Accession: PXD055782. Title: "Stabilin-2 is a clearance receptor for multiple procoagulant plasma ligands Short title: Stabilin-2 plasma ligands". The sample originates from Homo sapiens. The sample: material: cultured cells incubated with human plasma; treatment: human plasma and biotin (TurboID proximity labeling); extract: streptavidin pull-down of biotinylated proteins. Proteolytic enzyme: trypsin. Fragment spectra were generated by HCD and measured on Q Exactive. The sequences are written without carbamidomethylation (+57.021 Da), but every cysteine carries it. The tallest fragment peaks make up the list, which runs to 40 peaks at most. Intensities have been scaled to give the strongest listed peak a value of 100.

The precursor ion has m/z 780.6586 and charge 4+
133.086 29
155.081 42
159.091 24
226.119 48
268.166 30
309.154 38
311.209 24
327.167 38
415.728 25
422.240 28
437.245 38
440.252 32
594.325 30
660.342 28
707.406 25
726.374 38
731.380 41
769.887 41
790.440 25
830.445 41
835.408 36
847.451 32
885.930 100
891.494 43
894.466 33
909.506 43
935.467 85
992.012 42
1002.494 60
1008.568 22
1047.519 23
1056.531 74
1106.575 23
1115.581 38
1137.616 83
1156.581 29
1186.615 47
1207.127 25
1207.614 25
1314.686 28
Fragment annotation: 660.342 is y(6), 731.380 is y(7), 830.445 is y(8), 415.728 is y(8) 2+, 1002.494 is y(10), 1115.581 is y(11), 1186.615 is y(12), 1314.686 is y(13), 726.374 is y(14) 2+, 769.887 is y(15) 2+, 835.408 is y(16) 2+, 885.930 is y(17) 2+, 935.467 is y(18) 2+, 992.012 is y(19) 2+, 1056.531 is y(20) 2+, 1156.581 is y(22) 2+, 268.166 is b(3), 440.252 is b(5), 594.325 is b(7), 707.406 is b(8), 909.506 is b(10), 1008.568 is b(11), 1137.616 is b(12), 1047.519 is y(20)-H2O 2+, 422.240 is b(5)-H2O, 790.440 is b(9)-H2O, 891.494 is b(10)-H2O, 894.466 is b(18)-H2O 2+, 155.081 is int(PG), 226.119 is int(PGA), 327.167 is int(PGAT)
Likeliest peptide: LPGATPGLTTVEIVTMSHQALGDVAGRGNEK
Certainty: fair, 65%
Also possible: PLGATPGLTTVEIVTMSHQALGDVAGRGNEK - speculative, 30%
The peaks leave doubt about the order of one residue pair.
Precursor neutral mass: 3118.605 Da